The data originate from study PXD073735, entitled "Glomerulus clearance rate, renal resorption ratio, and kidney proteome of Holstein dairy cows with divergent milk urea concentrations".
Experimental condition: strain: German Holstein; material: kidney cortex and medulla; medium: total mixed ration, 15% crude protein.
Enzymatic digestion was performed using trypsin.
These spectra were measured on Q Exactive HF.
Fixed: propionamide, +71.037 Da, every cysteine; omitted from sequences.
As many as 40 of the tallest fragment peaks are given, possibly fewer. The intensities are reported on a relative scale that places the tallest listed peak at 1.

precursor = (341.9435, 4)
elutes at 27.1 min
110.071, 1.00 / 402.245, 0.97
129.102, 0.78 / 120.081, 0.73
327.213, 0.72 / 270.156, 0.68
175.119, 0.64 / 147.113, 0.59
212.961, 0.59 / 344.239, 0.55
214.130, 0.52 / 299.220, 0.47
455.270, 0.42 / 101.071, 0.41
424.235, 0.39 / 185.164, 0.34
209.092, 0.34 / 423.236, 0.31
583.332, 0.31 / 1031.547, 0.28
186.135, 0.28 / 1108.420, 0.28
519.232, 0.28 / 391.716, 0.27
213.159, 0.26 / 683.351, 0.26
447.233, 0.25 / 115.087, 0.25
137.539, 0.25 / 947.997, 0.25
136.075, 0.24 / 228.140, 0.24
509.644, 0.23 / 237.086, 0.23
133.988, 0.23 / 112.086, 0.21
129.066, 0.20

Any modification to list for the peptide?
The answer is no.

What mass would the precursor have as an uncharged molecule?
Taking the proton mass 1.00728 off the m/z and then multiplying by 4 gives 1363.745 Da.

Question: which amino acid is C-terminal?
R, arginine.

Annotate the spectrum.
* 101.071 = imm(Q)
* 110.071 = imm(H)
* 112.086 = imm(R-NH3)
* 175.119 = y(1)
* 186.135 = a(2)
* 214.130 = b(2)
* 228.140 = b(4)^2+
* 270.156 = y(5)^2+
* 299.220 = a(3)
* 327.213 = b(3)
* 391.716 = y(8)^2+
* 402.245 = y(4)
* 447.233 = y(9)-NH3^2+
* 455.270 = b(4)
* 583.332 = b(5)
* 683.351 = y(7)

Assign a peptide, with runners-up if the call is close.
RGLQQVSGHGGLR (firm, 99%)

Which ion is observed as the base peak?
The identity of the m/z 110.071 peak is imm(H): the immonium ion of histidine.

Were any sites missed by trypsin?
1, located after R1.

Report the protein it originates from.
NADH dehydrogenase [ubiquinone] 1 alpha subcomplex subunit 12 (NDUFA12, O97725), residues 9 to 21.

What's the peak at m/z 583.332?
The identity of the m/z 583.332 peak is b(5): the first 5 residues (RGLQQ), charge 1+.